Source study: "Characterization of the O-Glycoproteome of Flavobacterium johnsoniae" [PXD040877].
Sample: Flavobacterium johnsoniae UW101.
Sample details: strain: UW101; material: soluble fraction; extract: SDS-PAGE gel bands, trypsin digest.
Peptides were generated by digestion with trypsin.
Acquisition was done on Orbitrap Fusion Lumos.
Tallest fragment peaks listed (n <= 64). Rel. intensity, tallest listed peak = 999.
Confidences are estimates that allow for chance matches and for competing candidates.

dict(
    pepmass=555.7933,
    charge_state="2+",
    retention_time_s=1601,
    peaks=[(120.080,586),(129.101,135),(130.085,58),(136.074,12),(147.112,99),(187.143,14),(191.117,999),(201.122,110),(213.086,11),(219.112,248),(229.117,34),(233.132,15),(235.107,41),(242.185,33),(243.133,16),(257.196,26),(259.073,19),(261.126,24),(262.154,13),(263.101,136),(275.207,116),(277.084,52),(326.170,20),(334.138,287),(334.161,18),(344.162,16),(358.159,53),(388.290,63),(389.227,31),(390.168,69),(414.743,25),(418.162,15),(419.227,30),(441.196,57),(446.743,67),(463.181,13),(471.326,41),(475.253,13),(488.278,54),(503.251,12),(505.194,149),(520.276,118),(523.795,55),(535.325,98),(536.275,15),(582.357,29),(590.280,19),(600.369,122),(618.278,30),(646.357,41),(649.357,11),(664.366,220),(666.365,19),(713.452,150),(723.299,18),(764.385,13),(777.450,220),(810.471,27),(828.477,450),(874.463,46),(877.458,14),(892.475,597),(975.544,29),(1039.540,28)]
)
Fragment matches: 120.08 (imm. F), 129.10 (y1-18), 130.09 (y1-17), 147.11 (y1), 191.12 (a2), 201.12 (int DI-28), 219.11 (b2), 229.12 (int DI), 233.13 (int M[Oxidation]I-28), 235.11 (int FD-28), 242.19 (int IK), 243.13 (int IE), 257.20 (y2-18), 259.07 (int EM[Oxidation]-18), 261.13 (int M[Oxidation]I), 263.10 (int FD), 275.21 (y2), 277.08 (int EM[Oxidation]), 334.14 (b3), 358.16 (int DIE), 388.29 (y3), 389.23 (y6^2), 390.17 (int IEM[Oxidation]), 414.74 (y7-64^2), 446.74 (y7^2), 471.33 (y4-64), 488.28 (y8-64^2), 503.25 (int IEM[Oxidation]I), 505.19 (int DIEM[Oxidation]), 520.28 (y8^2), 523.80 (prec-64^2), 535.33 (y4), 600.37 (y5-64), 646.36 (y5-18), 664.37 (y5), 713.45 (y6-64), 723.30 (b6), 777.45 (y6), 828.48 (y7-64), 874.46 (y7-18), 892.48 (y7), 975.54 (y8-64), 1039.54 (y8)
Interpretation: AFDIEM[Oxidation]IKK, probability 0.99
Modified residues: oxidation on M6
Elemental formula: C50H83N11O15S
Monoisotopic mass: 1109.5791 Da
Mass error: -6.3 ppm
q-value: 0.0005
Protein: Aconitate hydratase A (Fjoh_1952, A5FII8)
Position in protein: 13-21
Peptide ends: one end was not made by the enzyme